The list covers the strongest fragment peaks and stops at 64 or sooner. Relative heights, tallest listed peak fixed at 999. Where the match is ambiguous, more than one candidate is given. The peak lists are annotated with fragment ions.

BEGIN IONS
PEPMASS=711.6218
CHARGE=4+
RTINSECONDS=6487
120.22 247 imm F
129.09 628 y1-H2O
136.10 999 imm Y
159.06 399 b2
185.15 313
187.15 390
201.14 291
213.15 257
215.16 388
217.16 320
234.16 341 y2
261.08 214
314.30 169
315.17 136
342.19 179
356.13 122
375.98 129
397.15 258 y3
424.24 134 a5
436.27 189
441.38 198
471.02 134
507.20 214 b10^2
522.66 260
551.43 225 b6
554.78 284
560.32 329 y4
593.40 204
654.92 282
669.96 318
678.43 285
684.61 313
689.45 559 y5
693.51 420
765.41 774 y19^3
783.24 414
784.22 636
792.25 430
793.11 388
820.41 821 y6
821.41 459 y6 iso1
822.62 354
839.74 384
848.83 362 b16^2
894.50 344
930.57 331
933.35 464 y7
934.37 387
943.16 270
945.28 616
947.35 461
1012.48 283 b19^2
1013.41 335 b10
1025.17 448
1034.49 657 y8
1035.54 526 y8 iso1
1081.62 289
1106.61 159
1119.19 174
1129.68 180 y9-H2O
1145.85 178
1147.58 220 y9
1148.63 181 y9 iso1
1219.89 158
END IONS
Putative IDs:
#1 SAVGHVFSLDKNLQSLITLMEYYSK (prob. 98%)
Modifications: none
Precursor error: +0.2 ppm
Cleavages seen: 11 of 24
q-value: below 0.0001
Source protein: Protein virilizer homolog (Virma, A2AIV2)
Protein positions: 809-833
Species: Mus musculus
Stretches of unproven order: S1-A2, V3-V6, F7-D10, K11-L16, S24-K25

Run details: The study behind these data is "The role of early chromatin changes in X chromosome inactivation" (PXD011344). The specimen is from Mus musculus. The sample: strain: TX1072 female embryonic stem cell line or derived clone; material: embryonic stem cell nuclear extract; extract: anti-FLAG immunoprecipitation, on-bead digest. Cleavage enzyme: trypsin. The instrument in this experiment was Orbitrap Fusion; ions were fragmented by HCD. Expect fragment mass errors of up to 0.5 m/z.